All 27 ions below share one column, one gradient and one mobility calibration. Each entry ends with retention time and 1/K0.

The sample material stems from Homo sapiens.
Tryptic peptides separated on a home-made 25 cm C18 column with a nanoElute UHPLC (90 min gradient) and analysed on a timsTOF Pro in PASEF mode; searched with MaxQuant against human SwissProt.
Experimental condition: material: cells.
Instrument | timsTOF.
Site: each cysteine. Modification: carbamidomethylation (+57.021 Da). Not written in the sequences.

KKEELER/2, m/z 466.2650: 0.8 min, 1/K0 0.817
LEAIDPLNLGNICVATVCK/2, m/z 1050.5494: 78.5 min, 1/K0 1.232
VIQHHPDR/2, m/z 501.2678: 0.3 min, 1/K0 0.833
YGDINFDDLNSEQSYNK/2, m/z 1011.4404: 48.6 min, 1/K0 1.164
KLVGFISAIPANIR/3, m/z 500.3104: 60.2 min, 1/K0 0.845
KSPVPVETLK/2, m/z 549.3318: 20.2 min, 1/K0 0.897
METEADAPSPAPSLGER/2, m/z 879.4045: 29.8 min, 1/K0 1.078
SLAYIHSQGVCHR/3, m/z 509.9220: 13.8 min, 1/K0 0.795
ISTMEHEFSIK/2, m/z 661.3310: 31.4 min, 1/K0 0.982
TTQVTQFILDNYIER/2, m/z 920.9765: 73.4 min, 1/K0 1.121
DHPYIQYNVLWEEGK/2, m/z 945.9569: 56.6 min, 1/K0 1.154
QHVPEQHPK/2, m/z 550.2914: 4.6 min, 1/K0 0.852
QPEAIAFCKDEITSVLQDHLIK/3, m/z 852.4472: 69.8 min, 1/K0 1.070
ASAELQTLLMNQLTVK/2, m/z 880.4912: 75.3 min, 1/K0 1.129
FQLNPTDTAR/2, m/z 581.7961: 30.2 min, 1/K0 0.929
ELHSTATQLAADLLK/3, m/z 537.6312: 58.2 min, 1/K0 0.848
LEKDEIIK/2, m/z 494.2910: 13.5 min, 1/K0 0.880
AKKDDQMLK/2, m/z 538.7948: 7.0 min, 1/K0 0.867
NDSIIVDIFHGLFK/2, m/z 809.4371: 89.5 min, 1/K0 1.106
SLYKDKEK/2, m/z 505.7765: 4.9 min, 1/K0 0.852
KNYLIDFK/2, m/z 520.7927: 36.2 min, 1/K0 0.887
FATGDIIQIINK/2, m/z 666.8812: 65.6 min, 1/K0 0.985
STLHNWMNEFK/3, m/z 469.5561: 43.9 min, 1/K0 0.767
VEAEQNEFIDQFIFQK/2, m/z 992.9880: 77.4 min, 1/K0 1.169
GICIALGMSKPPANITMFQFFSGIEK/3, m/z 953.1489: 85.6 min, 1/K0 1.023
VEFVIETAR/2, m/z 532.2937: 42.3 min, 1/K0 0.890
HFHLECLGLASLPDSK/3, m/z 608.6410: 52.9 min, 1/K0 0.860